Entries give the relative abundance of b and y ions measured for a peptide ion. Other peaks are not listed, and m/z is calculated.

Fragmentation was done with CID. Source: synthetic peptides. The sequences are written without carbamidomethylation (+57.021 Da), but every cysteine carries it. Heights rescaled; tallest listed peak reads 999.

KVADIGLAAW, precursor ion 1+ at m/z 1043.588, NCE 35
414.235 50 b4+, 527.319 100 b5+
584.340 70 b6+, 630.361 70 y6+
697.424 230 b7+, 745.388 10 y7+
768.461 500 b8+, 816.425 20 y8+
839.499 999 b9+

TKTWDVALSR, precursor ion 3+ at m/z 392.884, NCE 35
175.119 30 y1+, 188.121 60 y3++
223.640 250 y4++, 230.150 40 b2+
262.151 370 y2+, 273.174 100 y5++
316.656 100 b5++, 331.198 20 b3+
366.190 839 b6++, 375.235 789 y3+
401.708 230 b7++, 446.272 999 y4+
458.250 190 b8++, 474.251 80 y8++
501.766 20 b9++, 517.277 40 b4+
538.298 40 y9++, 545.341 60 y5+
632.304 210 b5+, 731.372 220 b6+
802.409 70 b7+

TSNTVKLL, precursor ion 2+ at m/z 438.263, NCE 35
132.102 131 y1+, 189.087 421 b2+
245.186 263 y2+, 303.130 26 b3+
344.224 131 y6++, 372.716 105 b7++
373.281 421 y3+, 387.740 53 y7++
404.178 158 b4+, 472.349 342 y4+
503.246 263 b5+, 573.397 342 y5+
631.341 131 b6+, 687.440 999 y6+
744.425 631 b7+, 774.472 53 y7+

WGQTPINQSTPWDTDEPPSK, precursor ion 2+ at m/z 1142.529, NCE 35
331.198 20 y3+, 372.167 20 b3+
428.250 450 y4+, 473.214 50 b4+
557.293 180 y5+, 672.320 40 y6+
683.351 40 b6+, 744.336 30 y13++
773.368 260 y7+, 797.394 40 b7+
888.395 150 y8+, 906.426 260 y16++
925.453 60 b8+, 956.950 170 y17++
1012.485 90 b9+, 1020.979 30 y18++
1049.490 30 y19++, 1074.474 30 y9+
1113.532 200 b10+, 1171.527 999 y10+
1272.574 250 y11+, 1359.606 360 y12+
1396.664 30 b12+, 1487.665 80 y13+
1511.691 160 b13+, 1601.708 190 y14+
1612.739 10 b14+, 1714.792 20 y15+
1727.766 170 b15+, 1811.845 360 y16+
1856.809 270 b16+, 1912.892 30 y17+

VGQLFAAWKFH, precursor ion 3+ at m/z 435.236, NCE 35
156.077 21 y1+, 157.097 83 b2+
285.156 83 b3+, 303.145 31 y2+
344.682 73 y5++, 380.200 73 y6++
398.240 52 b4+, 453.735 166 y7++
501.282 21 b9++, 510.277 385 y8++
545.308 31 b5+, 574.306 583 y9++
574.816 489 b10++, 602.817 999 y10++
616.345 31 b6+, 617.319 73 y4+
688.357 42 y5+, 759.394 31 y6+